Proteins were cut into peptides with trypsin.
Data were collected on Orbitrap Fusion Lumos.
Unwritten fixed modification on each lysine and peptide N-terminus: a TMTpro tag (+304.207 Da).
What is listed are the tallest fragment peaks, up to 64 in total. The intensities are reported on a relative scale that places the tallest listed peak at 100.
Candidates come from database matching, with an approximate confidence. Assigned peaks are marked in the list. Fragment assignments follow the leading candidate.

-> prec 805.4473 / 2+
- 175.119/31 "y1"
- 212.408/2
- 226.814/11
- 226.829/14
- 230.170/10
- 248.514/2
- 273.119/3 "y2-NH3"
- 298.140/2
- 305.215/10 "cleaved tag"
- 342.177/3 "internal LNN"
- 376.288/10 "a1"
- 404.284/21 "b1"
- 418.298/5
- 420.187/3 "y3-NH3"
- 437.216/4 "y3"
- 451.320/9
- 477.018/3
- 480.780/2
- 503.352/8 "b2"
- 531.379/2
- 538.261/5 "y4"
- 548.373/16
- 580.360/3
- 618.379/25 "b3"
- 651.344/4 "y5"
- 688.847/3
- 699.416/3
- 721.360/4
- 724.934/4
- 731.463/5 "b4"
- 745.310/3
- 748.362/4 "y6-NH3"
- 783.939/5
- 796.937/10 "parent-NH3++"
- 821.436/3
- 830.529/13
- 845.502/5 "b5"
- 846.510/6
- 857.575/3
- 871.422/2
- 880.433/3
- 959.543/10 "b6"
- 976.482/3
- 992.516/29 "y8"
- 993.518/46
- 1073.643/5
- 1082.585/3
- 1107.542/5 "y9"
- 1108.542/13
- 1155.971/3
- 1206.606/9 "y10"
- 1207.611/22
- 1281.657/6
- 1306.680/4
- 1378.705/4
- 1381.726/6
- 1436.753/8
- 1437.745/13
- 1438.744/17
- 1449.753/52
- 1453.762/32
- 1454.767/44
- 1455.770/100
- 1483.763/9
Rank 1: VVDLNNLTFDR (confidence 0.99)
Modified residues: only the fixed ones
Chemical formula: C65[13C]7H117N17[15N]2O22
Matched intensity: 28%
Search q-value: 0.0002